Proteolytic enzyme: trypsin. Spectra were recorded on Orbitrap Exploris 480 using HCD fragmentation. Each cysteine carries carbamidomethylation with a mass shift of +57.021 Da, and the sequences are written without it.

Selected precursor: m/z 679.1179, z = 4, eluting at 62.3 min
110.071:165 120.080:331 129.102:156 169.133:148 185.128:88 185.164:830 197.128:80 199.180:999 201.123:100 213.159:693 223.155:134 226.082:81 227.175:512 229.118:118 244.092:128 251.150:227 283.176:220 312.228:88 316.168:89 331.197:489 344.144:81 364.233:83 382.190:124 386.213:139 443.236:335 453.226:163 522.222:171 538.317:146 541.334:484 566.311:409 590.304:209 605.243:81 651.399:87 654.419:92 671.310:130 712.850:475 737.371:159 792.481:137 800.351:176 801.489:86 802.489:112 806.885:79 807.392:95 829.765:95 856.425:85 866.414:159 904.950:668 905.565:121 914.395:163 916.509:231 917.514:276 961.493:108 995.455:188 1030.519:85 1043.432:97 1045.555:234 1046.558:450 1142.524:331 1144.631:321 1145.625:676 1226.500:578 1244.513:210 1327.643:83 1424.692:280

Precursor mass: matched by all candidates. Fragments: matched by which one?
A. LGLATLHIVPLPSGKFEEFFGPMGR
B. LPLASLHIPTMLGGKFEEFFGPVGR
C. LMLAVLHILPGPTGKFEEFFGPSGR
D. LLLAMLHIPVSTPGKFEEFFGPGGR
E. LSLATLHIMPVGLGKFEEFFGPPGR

D (LLLAMLHIPVSTPGKFEEFFGPGGR). Totals of matched b and y ions: 0 for A, 0 for B, 2 for C, 18 for D and 2 for E.

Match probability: 99%
Assignments: {"199.180": "a_2", "904.950": "y_17^2+", "227.175": "b_2", "712.850": "y_13^2+", "443.236": "y_5", "120.080": "F immonium", "1142.524": "y_10", "1424.692": "y_13", "283.176": "PGK internal", "590.304": "y_6", "995.455": "y_9", "110.071": "H immonium", "453.226": "AMLH internal", "737.371": "y_7", "866.414": "y_8", "386.213": "y_4", "792.481": "b_7", "382.190": "MLH internal", "905.565": "b_8", "961.493": "y_18^2+", "829.765": "y_23^3+", "807.392": "y_15^2+ M+1", "316.168": "LAM internal", "856.425": "y_16^2+", "364.233": "LHI internal", "1327.643": "y_12", "806.885": "y_15^2+"}
Further peaks fit a co-eluting peptide: LVVEDFLPLPSK, charge 2, m/z 678.89; its peaks: b_2 213.159, b_3 312.228, y_3 331.197, y_5 541.334, y_6 654.419, y_7 801.489, y_8 916.509, y_9 1045.555